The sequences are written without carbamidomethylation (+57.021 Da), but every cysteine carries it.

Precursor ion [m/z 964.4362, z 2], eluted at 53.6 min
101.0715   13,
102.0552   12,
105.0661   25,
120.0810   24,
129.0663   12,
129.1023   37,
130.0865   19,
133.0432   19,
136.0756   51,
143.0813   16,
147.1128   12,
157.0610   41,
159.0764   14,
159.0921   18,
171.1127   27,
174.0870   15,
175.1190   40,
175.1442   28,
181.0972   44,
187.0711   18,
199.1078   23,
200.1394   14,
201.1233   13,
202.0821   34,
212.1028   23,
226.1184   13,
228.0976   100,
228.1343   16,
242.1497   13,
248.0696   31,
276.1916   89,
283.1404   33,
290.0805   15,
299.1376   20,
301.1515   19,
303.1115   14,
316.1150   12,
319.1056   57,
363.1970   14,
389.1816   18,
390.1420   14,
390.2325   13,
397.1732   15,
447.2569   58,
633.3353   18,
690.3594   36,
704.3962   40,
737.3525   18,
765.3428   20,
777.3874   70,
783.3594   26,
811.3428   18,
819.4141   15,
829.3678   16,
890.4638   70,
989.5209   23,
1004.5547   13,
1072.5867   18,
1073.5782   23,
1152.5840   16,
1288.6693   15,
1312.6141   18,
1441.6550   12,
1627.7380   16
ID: NSVGEECYVADEVITSR [99%]
Modifications: only the fixed ones | Precursor error: -2.6 ppm | Share of listed intensity explained: 28% | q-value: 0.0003 | Source protein: Dipeptidase B, isoform A (Dip-B, Q9VFQ9) | Taxon: Drosophila melanogaster | Measured neutral mass: 1926.858 Da | Order not fixed by the main ion series: N1-S2, G4-E5, E12-I14, T15-S16
Peak labels:
101.0715   13 = ?,
102.0552   12 = immonium E,
105.0661   25 = ?,
120.0810   24 = ?,
129.0663   12 = ?,
129.1023   37 = ?,
130.0865   19 = ?,
133.0432   19 = immonium C(cam),
136.0756   51 = immonium Y,
143.0813   16 = ?,
147.1128   12 = ?,
157.0610   41 = ?,
159.0764   14 = ?,
159.0921   18 = ?,
171.1127   27 = ?,
174.0870   15 = a2,
175.1190   40 = y1,
175.1442   28 = ?,
181.0972   44 = ?,
187.0711   18 = ?,
199.1078   23 = ?,
200.1394   14 = ?,
201.1233   13 = ?,
202.0821   34 = b2,
212.1028   23 = ?,
226.1184   13 = ?,
228.0976   100 = ?,
228.1343   16 = ?,
242.1497   13 = ?,
248.0696   31 = ?,
276.1916   89 = ?,
283.1404   33 = b3-H2O,
290.0805   15 = ?,
299.1376   20 = ?,
301.1515   19 = b3,
303.1115   14 = ?,
316.1150   12 = internal GEE,
319.1056   57 = ?,
363.1970   14 = y3,
389.1816   18 = ?,
390.1420   14 = ?,
390.2325   13 = ?,
397.1732   15 = ?,
447.2569   58 = ?,
633.3353   18 = ?,
690.3594   36 = ?,
704.3962   40 = y6,
737.3525   18 = ?,
765.3428   20 = ?,
777.3874   70 = ?,
783.3594   26 = ?,
811.3428   18 = ?,
819.4141   15 = y7,
829.3678   16 = ?,
890.4638   70 = y8,
989.5209   23 = y9,
1004.5547   13 = ?,
1072.5867   18 = ?,
1073.5782   23 = ?,
1152.5840   16 = y10,
1288.6693   15 = ?,
1312.6141   18 = y11,
1441.6550   12 = y12,
1627.7380   16 = y14

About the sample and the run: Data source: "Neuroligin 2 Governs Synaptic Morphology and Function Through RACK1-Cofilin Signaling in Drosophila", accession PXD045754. The material is from Drosophila melanogaster. Recorded for this sample: extract: affinity pull-down. Protein digestion was performed with trypsin. Data were collected with HCD fragmentation on Q Exactive.